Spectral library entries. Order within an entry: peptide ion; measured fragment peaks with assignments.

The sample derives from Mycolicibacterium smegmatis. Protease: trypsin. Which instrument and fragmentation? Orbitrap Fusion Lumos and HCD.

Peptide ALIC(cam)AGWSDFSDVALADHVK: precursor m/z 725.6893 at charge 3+
157.133 536 a2
159.091 176 immonium W
171.660 161
174.376 163
178.224 250
185.128 577 b2
204.079 280
254.899 200
281.049 202
290.076 199
298.211 338 b3
299.061 238
303.110 213
331.160 254
333.282 207
383.241 324 y3
438.570 193
490.283 221
498.264 365 y4
506.308 245
543.230 301
569.301 356 y5
664.373 509 y6-H2O
678.431 221
682.386 509 y6
735.413 999 y7-H2O
753.422 968 y7
848.494 467
852.490 293 y8
859.408 490 b8
939.919 320
958.646 258
1054.544 448 y10
1085.463 349
1091.579 626
1201.621 300 y11
1325.512 231
1404.670 330
Confidence in the match: almost certain

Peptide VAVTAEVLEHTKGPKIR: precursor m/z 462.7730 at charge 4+
171.112 202 b2
173.091 127
173.127 119
178.223 250
189.087 71
195.137 353
213.148 121
221.857 61
251.066 999
254.149 76
300.155 73 int(AEV)
302.134 58 int(TAE)
312.455 57
328.584 66
359.026 179
430.087 287
445.195 521
570.369 132 y5
589.852 252 y10^2
639.386 141 y11^2
698.458 80 y6
703.906 250 y12^2
739.424 437 y13^2
789.948 295 y14^2
790.448 321 y14^2 13C
936.565 77 y8
Confidence in the match: almost certain

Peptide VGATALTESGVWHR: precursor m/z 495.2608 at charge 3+
129.102 41 a2
155.081 78
157.096 77 b2
173.091 316
175.118 110 y1
186.086 47
201.086 253
245.641 186
246.155 38
283.139 41
299.170 68
343.124 46
382.206 41 b5-H2O
385.717 335
386.165 71
393.223 54
446.269 49
471.254 48
473.247 47
490.275 999
498.255 57 y3
533.283 18
542.777 46 y9^2
569.793 15
577.309 21
578.300 21 y10^2
603.359 97
654.345 55 y5
660.380 596
692.848 54 y13^2
741.376 109 y6
771.414 138
788.438 380
831.434 28
870.419 92 y7
935.432 14
971.465 127 y8
1029.287 15
1084.550 25 y9
1101.518 13
1267.155 15
1309.139 15
Confidence in the match: almost certain